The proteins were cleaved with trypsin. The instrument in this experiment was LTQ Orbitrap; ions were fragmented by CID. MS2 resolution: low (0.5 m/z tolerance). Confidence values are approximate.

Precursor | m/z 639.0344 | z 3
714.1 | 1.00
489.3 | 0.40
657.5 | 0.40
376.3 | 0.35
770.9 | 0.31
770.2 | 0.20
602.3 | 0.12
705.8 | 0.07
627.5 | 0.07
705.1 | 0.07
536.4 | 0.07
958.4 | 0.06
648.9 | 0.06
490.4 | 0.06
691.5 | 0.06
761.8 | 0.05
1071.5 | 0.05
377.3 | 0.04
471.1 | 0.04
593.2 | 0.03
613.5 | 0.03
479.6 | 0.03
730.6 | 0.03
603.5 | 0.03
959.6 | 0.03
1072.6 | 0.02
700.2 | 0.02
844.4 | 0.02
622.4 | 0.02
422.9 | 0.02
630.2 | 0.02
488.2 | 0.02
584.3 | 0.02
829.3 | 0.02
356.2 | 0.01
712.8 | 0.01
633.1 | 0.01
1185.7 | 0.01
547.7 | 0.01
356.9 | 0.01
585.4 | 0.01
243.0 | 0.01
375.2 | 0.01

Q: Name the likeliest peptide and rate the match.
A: {"[TMT6plex]-AVANDEELNQLLK[TMT6plex]": 0.99}

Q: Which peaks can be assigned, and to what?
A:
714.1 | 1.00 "b11^2"
489.3 | 0.40 "y2"
657.5 | 0.40 "b10^2"
376.3 | 0.35 "y1"
770.9 | 0.31 "b12^2"
770.2 | 0.20 "?"
602.3 | 0.12 "y3"
705.8 | 0.07 "?"
627.5 | 0.07 "?"
705.1 | 0.07 "?"
536.4 | 0.07 "b8^2"
958.4 | 0.06 "b7"
648.9 | 0.06 "?"
490.4 | 0.06 "y2 iso1"
691.5 | 0.06 "?"
761.8 | 0.05 "?"
1071.5 | 0.05 "b8"
377.3 | 0.04 "y1 iso1"
471.1 | 0.04 "?"
593.2 | 0.03 "b9^2"
613.5 | 0.03 "?"
479.6 | 0.03 "?"
730.6 | 0.03 "y4"
603.5 | 0.03 "y3 iso1"
959.6 | 0.03 "?"
1072.6 | 0.02 "b8 iso1"
700.2 | 0.02 "b5"
844.4 | 0.02 "y5"
622.4 | 0.02 "?"
422.9 | 0.02 "?"
630.2 | 0.02 "?"
488.2 | 0.02 "?"
584.3 | 0.02 "?"
829.3 | 0.02 "?"
356.2 | 0.01 "?"
712.8 | 0.01 "?"
633.1 | 0.01 "?"
1185.7 | 0.01 "?"
547.7 | 0.01 "?"
356.9 | 0.01 "?"
585.4 | 0.01 "?"
243.0 | 0.01 "?"
375.2 | 0.01 "?"

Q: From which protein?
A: Core histone macro-H2A.2 (MACROH2A2, Q9P0M6), residues 84 to 96; it is shared, with other genes numbering 1.

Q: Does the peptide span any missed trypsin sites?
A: None were missed.

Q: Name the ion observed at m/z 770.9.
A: m/z 770.9 is identified as b12^2, representing the first 12 residues (AVANDEELNQLL), charge 2+.

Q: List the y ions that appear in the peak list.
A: y1, y2, y3, y4 and y5.